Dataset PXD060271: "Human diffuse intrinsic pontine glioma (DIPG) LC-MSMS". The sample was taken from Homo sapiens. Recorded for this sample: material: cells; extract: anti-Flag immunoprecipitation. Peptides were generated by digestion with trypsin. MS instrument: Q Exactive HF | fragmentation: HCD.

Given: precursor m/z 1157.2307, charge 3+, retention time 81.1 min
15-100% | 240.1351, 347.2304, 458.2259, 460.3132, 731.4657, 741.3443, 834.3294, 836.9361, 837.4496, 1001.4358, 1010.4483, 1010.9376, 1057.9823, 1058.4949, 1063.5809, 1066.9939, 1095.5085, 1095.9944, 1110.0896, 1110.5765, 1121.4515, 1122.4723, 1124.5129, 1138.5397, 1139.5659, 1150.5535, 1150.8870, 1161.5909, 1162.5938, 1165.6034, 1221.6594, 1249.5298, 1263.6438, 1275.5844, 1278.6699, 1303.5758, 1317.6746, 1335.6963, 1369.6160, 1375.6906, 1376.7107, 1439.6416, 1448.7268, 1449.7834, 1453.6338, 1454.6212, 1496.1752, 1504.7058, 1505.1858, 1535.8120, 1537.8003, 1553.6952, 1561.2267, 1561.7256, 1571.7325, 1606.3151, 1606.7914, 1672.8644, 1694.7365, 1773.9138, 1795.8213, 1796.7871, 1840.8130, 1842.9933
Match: KESESC(cam)DC(pam)LQGFQLTHSLGGGTGSGMGTLLISK (30%)
Observed mass: 3468.670 Da
Ion assignments: 240.1351 (b2-H2O), 347.2304 (y3), 460.3132 (y4), 731.4657 (y7), 836.9361 (y18++), 1063.5809 (y11), 1110.0896 (y23++), 1165.6034 (y24-NH3++), 1221.6594 (y13), 1278.6699 (y14), 1317.6746 (y26++), 1335.6963 (y15), 1535.8120 (y17), 1553.6952 (b30-NH3++), 1672.8644 (y18), 1773.9138 (y19)